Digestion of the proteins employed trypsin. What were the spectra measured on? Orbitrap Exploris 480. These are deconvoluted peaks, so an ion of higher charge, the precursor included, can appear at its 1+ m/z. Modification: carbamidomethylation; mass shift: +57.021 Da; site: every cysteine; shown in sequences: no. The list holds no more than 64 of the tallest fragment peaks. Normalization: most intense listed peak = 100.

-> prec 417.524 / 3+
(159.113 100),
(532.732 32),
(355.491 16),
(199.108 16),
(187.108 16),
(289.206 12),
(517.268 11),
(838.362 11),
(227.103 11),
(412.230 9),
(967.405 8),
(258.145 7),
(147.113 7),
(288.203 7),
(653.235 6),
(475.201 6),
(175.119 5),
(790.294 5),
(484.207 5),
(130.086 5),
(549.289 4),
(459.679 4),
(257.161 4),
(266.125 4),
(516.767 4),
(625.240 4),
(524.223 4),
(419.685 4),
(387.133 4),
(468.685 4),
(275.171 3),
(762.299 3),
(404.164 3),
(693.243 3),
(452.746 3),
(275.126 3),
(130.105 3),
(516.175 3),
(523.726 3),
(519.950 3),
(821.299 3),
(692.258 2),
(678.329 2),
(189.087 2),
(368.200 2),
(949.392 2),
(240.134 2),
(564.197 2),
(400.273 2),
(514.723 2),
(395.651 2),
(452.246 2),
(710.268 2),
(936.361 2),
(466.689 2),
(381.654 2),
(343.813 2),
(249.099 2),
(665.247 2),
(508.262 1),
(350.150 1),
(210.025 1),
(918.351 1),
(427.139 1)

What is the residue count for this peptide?
A total of 10 residues.

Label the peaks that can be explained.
{"147.113": "y1", "275.171": "y2", "412.230": "y3", "549.289": "y4", "678.329": "y5", "838.362": "y6", "419.685": "y6^2", "967.405": "y7", "484.207": "y7^2", "532.732": "y8^2", "355.491": "y8^3", "187.108": "b2", "130.086": "y1-NH3", "257.161": "y2-H2O", "258.145": "y2-NH3", "949.392": "y7-H2O", "475.201": "y7-H2O^2", "523.726": "y8-H2O^2", "524.223": "y8-NH3^2", "159.113": "a2", "199.108": "internal-PE-CO", "227.103": "internal-PE", "266.125": "internal-HQ", "275.126": "internal-HH", "387.133": "internal-PEC", "427.139": "internal-CEH", "516.175": "internal-PECE", "564.197": "internal-CEHH", "653.235": "internal-PECEH", "790.294": "internal-PECEHH"}

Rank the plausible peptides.
SVPECEHHQK (0.99)